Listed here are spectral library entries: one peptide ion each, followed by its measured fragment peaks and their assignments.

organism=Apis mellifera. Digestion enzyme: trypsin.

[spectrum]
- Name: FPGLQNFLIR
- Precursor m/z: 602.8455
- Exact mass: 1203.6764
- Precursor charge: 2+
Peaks
(70.06,999) imm P, (72.08,124), (86.09,300), (87.06,219) imm N
(102.05,249), (120.08,261) imm F, (130.09,184), (155.08,544) internal-PG
(156.12,111), (157.51,111), (175.12,738) y1, (188.15,124)
(209.16,133), (217.13,454) a2, (226.08,64), (235.12,219)
(245.13,141) b2, (268.17,133) internal-PGL, (281.13,163), (289.16,249)
(294.18,167), (302.14,236) b3, (307.46,51), (338.20,39)
(347.13,86), (368.16,77), (384.23,129), (385.18,223)
(387.22,227) y6-NH3++, (390.21,99), (396.22,60) internal-PGLQ, (401.28,219) y3
(432.22,103), (498.28,116), (520.78,189) y9-NH3++, (525.27,39) b5-H2O
(529.32,827) y9++, (529.80,201), (534.30,47), (548.37,81) y4
(556.26,90), (560.34,94), (587.25,184), (619.31,167)
(662.41,253) y5, (673.26,103), (773.44,116) y6-NH3, (790.46,501) y6
(791.45,60) y6 isotope, (852.46,124), (900.44,99) b8-NH3, (903.56,283) y7
(917.54,81), (960.56,776) y8, (1057.60,206) y9, (1058.58,43)
Probability: 0.99

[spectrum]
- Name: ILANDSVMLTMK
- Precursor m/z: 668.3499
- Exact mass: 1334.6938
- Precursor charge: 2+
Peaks
(70.07,63), (72.08,52) imm V, (84.08,61) imm K-NH3, (86.10,999) imm L/I
(87.08,42), (104.05,36) imm M, (113.07,21), (129.10,42) y1-H2O
(130.09,39) y1-NH3, (141.07,58), (147.11,85) y1, (157.13,32) internal-LA-CO
(169.10,19), (175.11,32), (183.13,20), (185.12,57) internal-LA
(186.09,23) internal-AN, (197.16,21), (199.18,606) a2, (200.21,27)
(227.18,227) b2, (231.12,36) internal-VM, (233.10,39) internal-TM, (245.13,24) internal-ML
(278.15,43) y2, (279.16,23), (284.13,27), (298.18,23)
(299.14,42), (301.11,39) internal-AND, (302.15,36), (317.12,28)
(326.12,23), (328.17,21) internal-MLT-H2O, (346.18,53) internal-MLT, (361.19,24) y3-H2O
(370.16,24), (371.15,50), (379.20,121) y3, (381.13,25)
(414.20,25) internal-LAND, (431.68,30), (432.21,31), (452.19,20)
(468.21,20), (485.25,23), (492.28,56) y4, (519.25,29)
(528.26,33), (565.25,20), (623.33,111) y5, (650.29,49)
(722.40,53) y6, (731.36,26), (809.42,70) y7, (862.37,51)
(871.48,40), (872.46,31), (924.45,100) y8, (1021.47,31) y9-NH3
(1030.46,51), (1038.49,116) y9, (1109.53,313) y10, (1222.65,51) y11
Probability: 0.99

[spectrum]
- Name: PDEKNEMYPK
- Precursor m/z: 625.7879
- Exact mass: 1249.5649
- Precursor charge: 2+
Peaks
(70.06,427) imm P, (84.08,240) imm K-NH3, (86.10,120), (101.11,414) imm K
(102.05,242) imm E, (126.05,101), (129.11,397) y1-H2O, (130.10,98)
(136.08,302) imm Y, (147.11,286) y1, (151.08,169), (208.11,270)
(213.09,882) b2, (217.11,150), (226.16,193), (227.12,152)
(240.14,174), (244.15,999), (245.13,95), (276.15,90)
(279.14,125), (312.14,112), (342.13,286) b3, (354.17,150)
(358.11,340), (359.17,150), (380.21,122), (393.20,90)
(408.69,93), (439.70,174), (440.16,109), (457.26,109)
(466.73,226), (470.24,144) b4, (471.21,147), (490.22,286)
(505.25,133), (515.23,95), (519.82,346), (538.26,180) y4
(573.27,163), (588.27,90), (594.95,117), (601.29,253)
(633.31,90), (643.30,98), (649.28,133) y5-H2O, (664.31,109)
(666.28,136), (697.28,188), (702.33,155), (714.31,131)
(724.84,101), (730.35,101), (768.37,112), (781.36,93) y6
(788.33,240), (808.33,101), (815.74,90), (831.35,122)
(910.43,139), (911.39,131), (1007.40,90) b8, (1049.55,182)
Probability: 0.99